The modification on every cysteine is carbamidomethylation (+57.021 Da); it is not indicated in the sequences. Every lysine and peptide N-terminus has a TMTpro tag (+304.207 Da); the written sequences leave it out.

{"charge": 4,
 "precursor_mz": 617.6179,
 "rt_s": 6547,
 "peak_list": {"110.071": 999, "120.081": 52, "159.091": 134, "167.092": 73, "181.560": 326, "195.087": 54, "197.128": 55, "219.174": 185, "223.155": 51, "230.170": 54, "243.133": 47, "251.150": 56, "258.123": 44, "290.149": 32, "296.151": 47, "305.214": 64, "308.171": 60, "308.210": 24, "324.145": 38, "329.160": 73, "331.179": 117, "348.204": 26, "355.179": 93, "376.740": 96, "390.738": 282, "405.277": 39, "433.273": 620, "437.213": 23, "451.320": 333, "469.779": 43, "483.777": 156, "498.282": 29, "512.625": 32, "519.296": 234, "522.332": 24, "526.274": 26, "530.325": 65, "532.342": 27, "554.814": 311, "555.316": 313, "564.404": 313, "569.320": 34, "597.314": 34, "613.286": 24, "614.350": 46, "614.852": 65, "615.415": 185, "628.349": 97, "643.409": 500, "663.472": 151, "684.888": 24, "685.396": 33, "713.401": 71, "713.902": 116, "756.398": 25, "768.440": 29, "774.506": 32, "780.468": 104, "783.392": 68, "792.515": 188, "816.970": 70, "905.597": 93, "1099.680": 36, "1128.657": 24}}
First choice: QPLHWAAFLGHLEVLK [very high, 99%]
Modifications: only the fixed ones
Elemental formula: C106[13C]14H185N25[15N]4O26
Calculated monoisotopic mass: 2466.4397 Da
Precursor error: +1.1 ppm
Bond coverage: 15 of 15
From protein: Serine/threonine-protein phosphatase 6 regulatory ankyrin repeat subunit C (ANKRD52, Q8NB46)
Measured neutral mass: 2466.442 Da
Order taken from the database: none
Peak annotations: {"imm(H)": 110.071, "b1": 433.273, "b3": 643.409, "y1": 451.320, "y2": 564.404, "b7++ isotope": 555.316, "b7++": 554.814, "b4++": 390.738, "b6++": 519.296, "y4": 792.515, "a3": 615.415, "b5++": 483.777, "y3": 663.472, "imm(W)": 159.091, "b10++ isotope": 713.902, "b4": 780.468, "b8++": 628.349, "y5": 905.597, "int. GH-CO": 167.092, "int. WAA": 329.160, "b10++": 713.401, "b2": 530.325, "cleaved tag": 305.214, "int. LGH": 308.171, "int. LH": 251.150, "int. GH": 195.087, "imm(F)": 120.081, "int. LH-CO": 223.155, "int. HW-CO": 296.151, "int. LE": 243.133, "int. WA": 258.123, "a1": 405.277, "int. HW": 324.145, "y7": 1099.680, "b9++ isotope": 685.396, "int. AAF": 290.149, "y4-H2O": 774.506, "int. PLH": 348.204, "b9++": 684.888, "int. GHLE": 437.213}

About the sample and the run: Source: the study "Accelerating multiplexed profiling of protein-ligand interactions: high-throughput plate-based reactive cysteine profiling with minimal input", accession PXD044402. Source organism: Homo sapiens. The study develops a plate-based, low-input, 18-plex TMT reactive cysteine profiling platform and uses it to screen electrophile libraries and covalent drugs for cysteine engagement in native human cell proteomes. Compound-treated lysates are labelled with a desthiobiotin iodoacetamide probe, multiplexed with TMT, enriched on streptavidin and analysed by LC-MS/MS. HEK293T lysate (10–20 µg) treated with compounds (50 µM, 1 h), DBIA probe labelling, SP3 one-pot digestion (Lys-C/trypsin), TMT 18-plex labelling, streptavidin enrichment of probe-labelled cysteine peptides, fractionation, Orbitrap Eclipse LC-MS/MS. The protease used was trypsin. Acquired on Orbitrap Eclipse with HCD.